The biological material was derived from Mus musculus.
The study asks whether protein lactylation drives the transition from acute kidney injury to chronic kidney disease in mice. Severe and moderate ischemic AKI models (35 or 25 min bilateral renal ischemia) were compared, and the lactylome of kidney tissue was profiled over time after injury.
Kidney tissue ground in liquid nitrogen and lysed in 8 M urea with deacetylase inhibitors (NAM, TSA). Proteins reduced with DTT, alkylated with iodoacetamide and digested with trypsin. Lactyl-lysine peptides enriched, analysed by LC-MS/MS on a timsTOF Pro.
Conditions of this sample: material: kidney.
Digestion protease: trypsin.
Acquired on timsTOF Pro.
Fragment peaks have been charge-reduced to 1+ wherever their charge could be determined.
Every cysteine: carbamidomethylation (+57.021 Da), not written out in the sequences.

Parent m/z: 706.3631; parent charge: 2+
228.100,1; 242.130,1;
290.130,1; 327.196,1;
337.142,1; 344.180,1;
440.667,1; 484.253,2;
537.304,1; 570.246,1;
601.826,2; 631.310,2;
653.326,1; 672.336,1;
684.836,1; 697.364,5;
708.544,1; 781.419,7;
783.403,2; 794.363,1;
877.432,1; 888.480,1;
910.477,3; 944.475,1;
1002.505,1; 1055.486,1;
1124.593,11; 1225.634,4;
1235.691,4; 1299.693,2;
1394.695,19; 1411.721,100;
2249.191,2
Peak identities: 484.25 -> b3-H2O; 631.31 -> b4; 697.36 -> precursor-H2O^2+; 781.42 -> y6; 794.36 -> b5; 910.48 -> y7; 1124.59 -> y8; 1225.63 -> y9; 1411.72 -> precursor
Assignment: WTK[+86.0368]EYTLQTR
How sure: strong
Modifications: hydroxyisobutyrylation on K3 | Elemental formula: C64H98N16O20 | Error: -1.9 ppm | Intensity explained: 72% | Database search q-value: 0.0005 | Protein: Probable leucine--tRNA ligase, mitochondrial (Lars2, Q8VDC0) | Position in protein: 46-55 | Neutral mass: 1410.712 Da | Order not fixed by the main ion series: T6-R10